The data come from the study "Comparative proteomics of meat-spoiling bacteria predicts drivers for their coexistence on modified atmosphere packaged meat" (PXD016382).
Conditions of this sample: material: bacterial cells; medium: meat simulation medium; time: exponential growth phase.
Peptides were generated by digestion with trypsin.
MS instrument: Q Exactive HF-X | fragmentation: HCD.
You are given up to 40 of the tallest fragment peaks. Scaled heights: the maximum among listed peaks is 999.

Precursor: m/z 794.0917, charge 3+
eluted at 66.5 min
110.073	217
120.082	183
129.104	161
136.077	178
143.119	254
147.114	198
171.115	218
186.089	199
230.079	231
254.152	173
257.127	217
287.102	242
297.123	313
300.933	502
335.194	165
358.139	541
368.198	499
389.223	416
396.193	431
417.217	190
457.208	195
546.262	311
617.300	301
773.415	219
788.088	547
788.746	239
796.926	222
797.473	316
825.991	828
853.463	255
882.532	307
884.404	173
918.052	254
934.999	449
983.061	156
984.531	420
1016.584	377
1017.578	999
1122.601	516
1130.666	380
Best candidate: QGAGVVYLSVFHPDIMAFLSTK (90%)
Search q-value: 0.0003 | Precursor neutral mass: 2379.253 Da | Order not fixed by the main ion series: Q1-G2, G4-V5, S9-H12, P13-L19, S20-T21
Labelled peaks: {"y1": 147.114, "y3": 335.194, "y10": 1122.601, "y14++": 796.926, "y15++": 853.463, "y16++": 934.999, "y17++": 984.531, "b2": 186.089, "b3": 257.127, "y1-H2O": 129.104, "b4-NH3": 297.123, "b5-NH3": 396.193, "prec-H2O+++": 788.088, "immonium H": 110.073, "immonium F": 120.082, "immonium Y": 136.077}